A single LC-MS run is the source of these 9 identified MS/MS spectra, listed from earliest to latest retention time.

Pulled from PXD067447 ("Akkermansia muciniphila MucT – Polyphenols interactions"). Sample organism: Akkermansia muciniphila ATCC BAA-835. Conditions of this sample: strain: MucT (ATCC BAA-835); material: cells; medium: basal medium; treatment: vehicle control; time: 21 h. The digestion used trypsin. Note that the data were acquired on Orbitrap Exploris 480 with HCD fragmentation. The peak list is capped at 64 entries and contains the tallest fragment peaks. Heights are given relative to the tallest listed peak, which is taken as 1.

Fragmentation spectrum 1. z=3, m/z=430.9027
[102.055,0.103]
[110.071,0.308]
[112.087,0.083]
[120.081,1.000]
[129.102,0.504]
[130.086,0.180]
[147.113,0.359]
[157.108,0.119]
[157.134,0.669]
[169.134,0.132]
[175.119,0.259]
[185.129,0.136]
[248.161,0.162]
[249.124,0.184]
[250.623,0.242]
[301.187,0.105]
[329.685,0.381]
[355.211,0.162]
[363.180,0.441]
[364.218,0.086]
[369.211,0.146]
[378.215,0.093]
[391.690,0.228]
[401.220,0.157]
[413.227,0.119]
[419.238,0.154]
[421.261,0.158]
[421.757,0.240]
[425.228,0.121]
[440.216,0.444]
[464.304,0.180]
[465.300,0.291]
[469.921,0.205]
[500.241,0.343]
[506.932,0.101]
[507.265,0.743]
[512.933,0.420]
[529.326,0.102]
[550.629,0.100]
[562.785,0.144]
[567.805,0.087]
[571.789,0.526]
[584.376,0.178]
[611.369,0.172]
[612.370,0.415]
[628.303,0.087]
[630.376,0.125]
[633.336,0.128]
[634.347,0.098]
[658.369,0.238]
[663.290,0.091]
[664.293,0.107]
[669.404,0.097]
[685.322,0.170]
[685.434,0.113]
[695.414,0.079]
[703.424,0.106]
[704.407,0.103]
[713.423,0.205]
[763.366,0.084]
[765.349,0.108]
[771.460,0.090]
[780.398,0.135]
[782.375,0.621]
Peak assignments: y1 (175.119) | y3 (401.220) | y5 (658.369) | y5^2 (329.685) | y9^2 (567.805) | b5 (633.336) | y1-H2O (157.108) | precursor-NH3^3 (425.228) | E immonium (102.055) | R-NH3 immonium (112.087) | F immonium (120.081)
Candidate: RISFETRPER [90%]
From protein: Transcription termination factor Rho (rho, B2UQ10)
Residues whose order the peaks leave open: I2-E5, T6-R7, P8-E9
Further peaks fit a co-eluting peptide: ALEKRPFPPGQHGMR (4+, m/z 430.98): b2 (185.129) | y3 (363.180) | y4 (500.241) | y5 (628.303) | y6 (685.322) | y7 (782.375)

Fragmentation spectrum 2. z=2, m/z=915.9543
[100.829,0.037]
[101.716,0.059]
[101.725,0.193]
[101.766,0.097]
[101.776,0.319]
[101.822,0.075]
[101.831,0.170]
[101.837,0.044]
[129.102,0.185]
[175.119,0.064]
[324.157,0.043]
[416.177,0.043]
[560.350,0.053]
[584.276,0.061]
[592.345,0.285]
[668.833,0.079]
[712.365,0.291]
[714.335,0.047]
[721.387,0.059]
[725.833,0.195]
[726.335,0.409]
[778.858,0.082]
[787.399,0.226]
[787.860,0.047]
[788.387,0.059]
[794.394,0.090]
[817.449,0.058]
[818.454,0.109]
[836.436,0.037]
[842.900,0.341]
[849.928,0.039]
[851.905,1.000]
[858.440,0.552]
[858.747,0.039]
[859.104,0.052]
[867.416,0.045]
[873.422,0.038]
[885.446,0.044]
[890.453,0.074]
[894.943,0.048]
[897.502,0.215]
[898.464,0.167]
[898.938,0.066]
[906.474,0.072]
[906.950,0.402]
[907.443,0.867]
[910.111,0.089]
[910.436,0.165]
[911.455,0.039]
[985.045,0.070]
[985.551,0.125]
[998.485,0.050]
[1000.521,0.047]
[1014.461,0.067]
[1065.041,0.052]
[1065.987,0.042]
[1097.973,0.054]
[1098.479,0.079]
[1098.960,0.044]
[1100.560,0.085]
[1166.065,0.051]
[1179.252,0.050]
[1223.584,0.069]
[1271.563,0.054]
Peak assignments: y4 (560.350) | y6 (817.449) | y13^2 (858.440) | b8 (1014.461) | b10 (1271.563) | b11^2 (714.335) | b12^2 (778.858) | b13^2 (842.900) | y1-H2O (129.102) | y13-NH3^2 (849.928) | b7-H2O (867.416) | precursor-H2O^2 (906.950) | precursor-NH3^2 (907.443)
Candidate: DSYYSRLEQEREKK [90%]
From protein: ABC transporter related (Amuc_0963, B2UQR0)
Residues whose order the peaks leave open: S2-E8, Q9-E10

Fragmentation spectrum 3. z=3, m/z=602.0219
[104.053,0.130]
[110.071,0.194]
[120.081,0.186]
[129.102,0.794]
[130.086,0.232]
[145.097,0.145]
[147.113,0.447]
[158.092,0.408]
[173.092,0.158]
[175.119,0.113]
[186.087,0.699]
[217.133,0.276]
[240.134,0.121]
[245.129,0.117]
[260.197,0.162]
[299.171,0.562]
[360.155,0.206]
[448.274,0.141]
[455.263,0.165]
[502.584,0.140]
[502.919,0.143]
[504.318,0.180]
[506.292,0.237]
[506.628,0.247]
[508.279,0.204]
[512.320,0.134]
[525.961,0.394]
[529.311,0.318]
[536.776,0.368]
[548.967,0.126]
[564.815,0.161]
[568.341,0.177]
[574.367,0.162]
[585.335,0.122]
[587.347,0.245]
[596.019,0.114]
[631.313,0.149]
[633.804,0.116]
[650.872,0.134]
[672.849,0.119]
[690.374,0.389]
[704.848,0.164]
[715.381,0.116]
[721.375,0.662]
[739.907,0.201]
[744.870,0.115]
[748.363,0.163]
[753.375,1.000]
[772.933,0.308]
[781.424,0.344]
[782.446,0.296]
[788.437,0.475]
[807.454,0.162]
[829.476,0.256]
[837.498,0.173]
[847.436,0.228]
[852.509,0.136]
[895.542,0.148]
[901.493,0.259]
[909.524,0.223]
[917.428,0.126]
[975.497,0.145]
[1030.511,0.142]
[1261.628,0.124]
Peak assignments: y1 (147.113) | y2 (260.197) | y4 (504.318) | y6 (781.424) | y7 (909.524) | y7^2 (455.263) | y14^3 (568.341) | b7 (782.446) | b8 (895.542) | b8^2 (448.274) | b9^2 (512.320) | b11^2 (650.872) | b13^2 (772.933) | b14^2 (829.476) | y1-H2O (129.102) | y1-NH3 (130.086) | b10-NH3^2 (585.335) | precursor-H2O^3 (596.019) | F immonium (120.081)
Candidate: TPGRLEKIKYNPFLK [90%]
From protein: Large ribosomal subunit protein bL33 (rpmG, B2ULP6)
Residues whose order the peaks leave open: P2-K7, Y10-N11, P12-F13
Further peaks fit a co-eluting peptide: NAIPFDTGSPM[Oxidation]KPSGIR (3+, m/z 601.97): y1 (175.119) | b2 (186.087) | b3 (299.171) | y5 (529.311) | y8 (901.493) | y12 (1261.628)

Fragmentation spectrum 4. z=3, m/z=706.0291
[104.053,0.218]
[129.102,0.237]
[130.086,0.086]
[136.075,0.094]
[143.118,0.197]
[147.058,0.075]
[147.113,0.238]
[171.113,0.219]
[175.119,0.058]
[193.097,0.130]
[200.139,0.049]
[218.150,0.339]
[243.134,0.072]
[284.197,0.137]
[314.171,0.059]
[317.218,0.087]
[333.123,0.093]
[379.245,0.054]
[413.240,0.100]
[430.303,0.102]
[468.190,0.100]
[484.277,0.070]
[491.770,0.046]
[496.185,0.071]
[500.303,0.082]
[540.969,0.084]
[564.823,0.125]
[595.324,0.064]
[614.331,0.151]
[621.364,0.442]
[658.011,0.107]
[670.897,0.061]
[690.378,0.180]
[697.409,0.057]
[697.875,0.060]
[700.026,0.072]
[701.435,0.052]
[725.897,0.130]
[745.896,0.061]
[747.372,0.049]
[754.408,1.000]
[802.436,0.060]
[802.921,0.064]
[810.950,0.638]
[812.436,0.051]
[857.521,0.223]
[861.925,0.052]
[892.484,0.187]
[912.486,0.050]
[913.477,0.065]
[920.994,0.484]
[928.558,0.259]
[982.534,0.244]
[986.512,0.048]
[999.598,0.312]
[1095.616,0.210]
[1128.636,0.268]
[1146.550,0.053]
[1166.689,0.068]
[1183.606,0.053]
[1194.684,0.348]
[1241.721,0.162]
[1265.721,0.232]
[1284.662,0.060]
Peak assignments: y1 (175.119) | y6^2 (379.245) | y9^2 (564.823) | y11^2 (690.378) | y12^2 (725.897) | y13^2 (754.408) | y14^2 (810.950) | y15^2 (892.484) | y16^2 (920.994) | y16^3 (614.331) | y17^2 (986.512) | y17^3 (658.011) | b4 (333.123) | b5 (496.185) | y13-NH3^2 (745.896) | y14-NH3^2 (802.436) | y16-NH3^2 (912.486) | a5 (468.190) | precursor-H2O^3 (700.026) | M immonium (104.053) | Y immonium (136.075)
Candidate: SGMGYLGAHNLEELRNKAR [99%]
From protein: Inosine-5'-monophosphate dehydrogenase (guaB, B2UQ38)
Residues whose order the peaks leave open: S1-G2, H9-N10, L11-E13, L14-A18
Further peaks fit a co-eluting peptide: AVLEAAGVRDIVAK (2+, m/z 706.42): y1 (147.113) | b2 (171.113) | y2 (218.150) | b3 (284.197) | y3 (317.218) | b4 (413.240) | y4 (430.303) | b5 (484.277) | y6 (701.435) | y8 (857.521) | y9 (928.558) | b10 (982.534) | y10 (999.598) | b11 (1095.616) | y11 (1128.636) | b12 (1194.684) | y12 (1241.721) | b13 (1265.721)

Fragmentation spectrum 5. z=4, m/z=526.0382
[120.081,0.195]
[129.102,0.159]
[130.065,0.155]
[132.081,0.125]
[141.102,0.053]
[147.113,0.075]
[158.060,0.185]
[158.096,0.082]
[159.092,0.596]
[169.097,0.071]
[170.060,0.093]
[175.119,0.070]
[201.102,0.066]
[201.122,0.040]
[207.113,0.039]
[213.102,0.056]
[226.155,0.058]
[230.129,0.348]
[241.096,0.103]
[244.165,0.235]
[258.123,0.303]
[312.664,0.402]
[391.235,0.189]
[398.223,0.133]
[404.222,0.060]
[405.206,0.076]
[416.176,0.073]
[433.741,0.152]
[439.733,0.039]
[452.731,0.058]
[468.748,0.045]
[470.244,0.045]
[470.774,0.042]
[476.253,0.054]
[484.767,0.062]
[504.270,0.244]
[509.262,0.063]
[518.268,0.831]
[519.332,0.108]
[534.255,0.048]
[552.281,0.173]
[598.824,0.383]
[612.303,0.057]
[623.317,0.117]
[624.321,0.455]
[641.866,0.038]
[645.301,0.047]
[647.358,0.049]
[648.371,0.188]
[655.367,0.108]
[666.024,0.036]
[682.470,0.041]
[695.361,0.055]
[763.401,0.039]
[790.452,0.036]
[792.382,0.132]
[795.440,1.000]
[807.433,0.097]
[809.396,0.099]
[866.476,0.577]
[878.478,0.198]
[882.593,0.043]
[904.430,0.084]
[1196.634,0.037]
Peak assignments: y1 (175.119) | y3^2 (207.113) | y4 (470.244) | y6 (624.321) | y6^2 (312.664) | y7 (695.361) | b8^2 (484.767) | b10 (1196.634) | b10^2 (598.824) | b11^2 (655.367) | y5-H2O (509.262) | b8-NH3^2 (476.253) | b15-H2O^2 (807.433) | F immonium (120.081)
Candidate: SFKHLNQLLDLPAPGGTHR [90%]
From protein: Trypsin-like protein serine protease typically periplasmic contain C-terminal PDZ domain-like protein (Amuc_0670, B2UPX2)
Residues whose order the peaks leave open: S1-L8, L9-D10, P14-G15, T17-H18
Further peaks fit a co-eluting peptide: WAFEKFPK (2+, m/z 526.78): y1 (147.113) | y2 (244.165) | b2 (258.123) | y3 (391.235) | y4 (519.332) | y5 (648.371) | y6 (795.440) | b6 (809.396) | y7 (866.476)

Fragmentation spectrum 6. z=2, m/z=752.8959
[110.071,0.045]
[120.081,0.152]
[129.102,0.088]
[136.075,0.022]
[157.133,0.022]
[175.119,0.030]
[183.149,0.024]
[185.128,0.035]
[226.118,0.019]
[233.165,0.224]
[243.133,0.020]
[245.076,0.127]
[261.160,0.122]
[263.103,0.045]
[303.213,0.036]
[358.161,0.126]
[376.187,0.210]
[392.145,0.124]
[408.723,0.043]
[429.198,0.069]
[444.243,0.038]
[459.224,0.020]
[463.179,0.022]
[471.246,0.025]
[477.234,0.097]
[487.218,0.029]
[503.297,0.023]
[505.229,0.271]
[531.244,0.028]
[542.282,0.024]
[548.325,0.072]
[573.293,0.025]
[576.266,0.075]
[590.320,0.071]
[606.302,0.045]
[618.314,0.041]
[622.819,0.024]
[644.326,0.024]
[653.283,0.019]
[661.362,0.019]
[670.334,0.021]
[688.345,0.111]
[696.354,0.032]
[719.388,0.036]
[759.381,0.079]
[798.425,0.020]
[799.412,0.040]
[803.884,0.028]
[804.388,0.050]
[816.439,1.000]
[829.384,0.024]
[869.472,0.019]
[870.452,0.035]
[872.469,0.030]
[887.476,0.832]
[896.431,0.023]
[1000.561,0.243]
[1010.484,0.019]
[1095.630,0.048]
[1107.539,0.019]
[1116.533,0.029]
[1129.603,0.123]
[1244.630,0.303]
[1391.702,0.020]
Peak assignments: y2 (303.213) | y4 (503.297) | y5 (606.302) | y6 (719.388) | y7 (816.439) | y7^2 (408.723) | y8 (887.476) | y8^2 (444.243) | y9 (1000.561) | y10 (1129.603) | y11 (1244.630) | y11^2 (622.819) | y12 (1391.702) | y12^2 (696.354) | b2 (261.160) | b3 (376.187) | b4 (505.229) | b5 (618.314) | y1-H2O (129.102) | y7-H2O (798.425) | y7-NH3 (799.412) | y8-H2O (869.472) | y8-NH3 (870.452) | b4-H2O (487.218) | a2 (233.165) | a4 (477.234) | a5 (590.320) | IA-CO internal (157.133) | IA internal (185.128) | EI internal (243.133) | DE internal (245.076) | FD internal (263.103) | DEI internal (358.161) | FDE internal (392.145) | DEIA internal (429.198) | PLCAER internal (670.334) | F immonium (120.081)
Candidate: LFDEIAPLCAERK [99%]
From protein: Large ribosomal subunit protein bL17 (rplQ, B2UL54)
Residues whose order the peaks leave open: A10-E11, R12-K13

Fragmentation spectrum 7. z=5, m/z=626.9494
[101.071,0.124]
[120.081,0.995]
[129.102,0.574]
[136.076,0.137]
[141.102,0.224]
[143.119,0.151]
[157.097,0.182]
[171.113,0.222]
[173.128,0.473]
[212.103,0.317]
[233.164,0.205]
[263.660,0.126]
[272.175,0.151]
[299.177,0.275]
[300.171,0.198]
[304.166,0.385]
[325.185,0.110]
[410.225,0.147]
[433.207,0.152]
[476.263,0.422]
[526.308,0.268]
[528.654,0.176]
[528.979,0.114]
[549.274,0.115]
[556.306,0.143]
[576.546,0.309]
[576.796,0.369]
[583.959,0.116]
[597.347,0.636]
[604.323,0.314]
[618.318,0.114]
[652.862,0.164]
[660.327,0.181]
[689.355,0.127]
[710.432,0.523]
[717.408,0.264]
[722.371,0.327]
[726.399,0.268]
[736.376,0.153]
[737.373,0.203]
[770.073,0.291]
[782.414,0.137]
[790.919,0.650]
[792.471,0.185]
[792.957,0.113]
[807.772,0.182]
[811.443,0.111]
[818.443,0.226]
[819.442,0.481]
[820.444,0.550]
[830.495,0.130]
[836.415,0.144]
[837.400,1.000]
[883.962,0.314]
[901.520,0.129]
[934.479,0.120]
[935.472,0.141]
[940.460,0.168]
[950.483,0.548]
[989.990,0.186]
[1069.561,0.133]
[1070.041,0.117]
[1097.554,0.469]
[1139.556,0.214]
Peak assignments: y4 (476.263) | y5 (604.323) | y6 (717.408) | y7 (830.495) | y8 (901.520) | y19^2 (1069.561) | y21^3 (770.073) | y22^3 (807.772) | b4 (526.308) | b4^2 (263.660) | b5 (597.347) | b5^2 (299.177) | b6 (710.432) | Q immonium (101.071) | F immonium (120.081)
Candidate: RIQQALLGLDSDESVKKNSFAILQGLMR [90%]
From protein: Non-specific serine/threonine protein kinase (Amuc_1769, B2UMN1)
Residues whose order the peaks leave open: R1-Q4, G8-L9, D10-F20, G25-R28
Further peaks fit a co-eluting peptide: GVFLDFADEIK (2+, m/z 627.33): b2 (157.097) | b3 (304.166) | y6 (722.371) | y7 (837.400) | y8 (950.483) | y9 (1097.554)

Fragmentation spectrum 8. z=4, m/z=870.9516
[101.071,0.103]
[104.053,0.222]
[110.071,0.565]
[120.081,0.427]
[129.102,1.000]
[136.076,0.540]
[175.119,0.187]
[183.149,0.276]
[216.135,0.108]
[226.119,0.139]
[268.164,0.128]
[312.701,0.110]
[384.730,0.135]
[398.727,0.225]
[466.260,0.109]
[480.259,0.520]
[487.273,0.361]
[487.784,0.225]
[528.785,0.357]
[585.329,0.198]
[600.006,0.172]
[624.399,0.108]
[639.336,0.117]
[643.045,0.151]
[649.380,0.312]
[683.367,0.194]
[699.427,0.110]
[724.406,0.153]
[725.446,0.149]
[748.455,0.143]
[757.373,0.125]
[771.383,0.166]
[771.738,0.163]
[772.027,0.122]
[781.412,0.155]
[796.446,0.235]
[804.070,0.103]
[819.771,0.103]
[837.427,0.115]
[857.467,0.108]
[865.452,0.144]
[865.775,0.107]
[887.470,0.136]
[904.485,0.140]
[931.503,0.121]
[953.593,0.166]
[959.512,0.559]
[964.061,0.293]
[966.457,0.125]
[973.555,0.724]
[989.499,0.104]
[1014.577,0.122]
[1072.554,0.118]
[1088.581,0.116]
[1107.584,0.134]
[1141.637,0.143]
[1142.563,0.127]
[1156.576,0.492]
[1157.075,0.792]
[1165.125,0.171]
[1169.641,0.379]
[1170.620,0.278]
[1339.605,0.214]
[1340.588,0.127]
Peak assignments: y1 (175.119) | y6 (649.380) | y7 (748.455) | y9 (973.555) | y10 (1088.581) | y17^2 (966.457) | y21^2 (1156.576) | y21^3 (771.383) | b5 (683.367) | b6 (796.446) | b6^2 (398.727) | b7 (959.512) | b7^2 (480.259) | b8^2 (528.785) | b9 (1169.641) | b9^2 (585.329) | b15^2 (904.485) | PQ internal (226.119) | IPG internal (268.164) | PGLLEE internal (639.336) | Q immonium (101.071) | M immonium (104.053) | H immonium (110.071) | F immonium (120.081) | Y immonium (136.076) | y21^2 isotope (1157.075)
Candidate: FIREHLYPIPGLLEEMGFSYDPQVGAFKAR [90%]
From protein: Non-specific serine/threonine protein kinase (Amuc_1769, B2UMN1)
Residues whose order the peaks leave open: F1-H5, P10-L13, M16-Y20, P22-Q23, G25-A29

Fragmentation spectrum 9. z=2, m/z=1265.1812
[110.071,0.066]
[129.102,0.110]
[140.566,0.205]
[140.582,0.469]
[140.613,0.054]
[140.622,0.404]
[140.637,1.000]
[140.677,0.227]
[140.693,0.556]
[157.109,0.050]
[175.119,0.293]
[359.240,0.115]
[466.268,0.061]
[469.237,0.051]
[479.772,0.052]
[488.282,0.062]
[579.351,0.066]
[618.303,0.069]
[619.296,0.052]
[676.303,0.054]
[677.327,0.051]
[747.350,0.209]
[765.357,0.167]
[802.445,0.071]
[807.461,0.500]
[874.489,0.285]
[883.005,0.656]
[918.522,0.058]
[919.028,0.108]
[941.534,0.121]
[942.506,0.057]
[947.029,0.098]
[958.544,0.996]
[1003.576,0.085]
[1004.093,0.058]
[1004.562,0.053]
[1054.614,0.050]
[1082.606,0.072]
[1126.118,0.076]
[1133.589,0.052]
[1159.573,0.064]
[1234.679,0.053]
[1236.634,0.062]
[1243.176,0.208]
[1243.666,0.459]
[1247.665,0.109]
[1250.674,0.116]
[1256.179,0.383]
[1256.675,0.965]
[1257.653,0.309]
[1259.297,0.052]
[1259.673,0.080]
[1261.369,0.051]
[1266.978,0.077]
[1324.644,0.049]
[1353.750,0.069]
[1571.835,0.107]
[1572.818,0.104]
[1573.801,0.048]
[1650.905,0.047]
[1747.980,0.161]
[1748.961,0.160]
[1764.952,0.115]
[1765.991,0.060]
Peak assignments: y1 (175.119) | y3 (359.240) | y4 (488.282) | y8 (958.544) | y16^2 (883.005) | y17^2 (918.522) | y18^2 (947.029) | y19^2 (1003.576) | y21^2 (1082.606) | y22^2 (1126.118) | b8 (765.357) | b12 (1159.573) | b16 (1571.835) | y1-H2O (157.109) | y12-NH3 (1353.750) | y15-NH3 (1650.905) | y16-NH3 (1747.980) | y16-NH3^2 (874.489) | b6-H2O (619.296) | b7-H2O (676.303) | b8-H2O (747.350) | b22-H2O^2 (1133.589) | precursor-H2O^2 (1256.179) | precursor-NH3^2 (1256.675) | PPTVA internal (466.268) | PPTVAI internal (579.351) | y17^2 isotope (919.028)
Candidate: MFSGTLGAPPTVAILDNLSRELAR [90%]
From protein: Tetratricopeptide repeat protein (Amuc_0965, B2UQR2)
Residues whose order the peaks leave open: M1-F2, G4-T5, P9-V12, A13-D16, N17-R20, L22-A23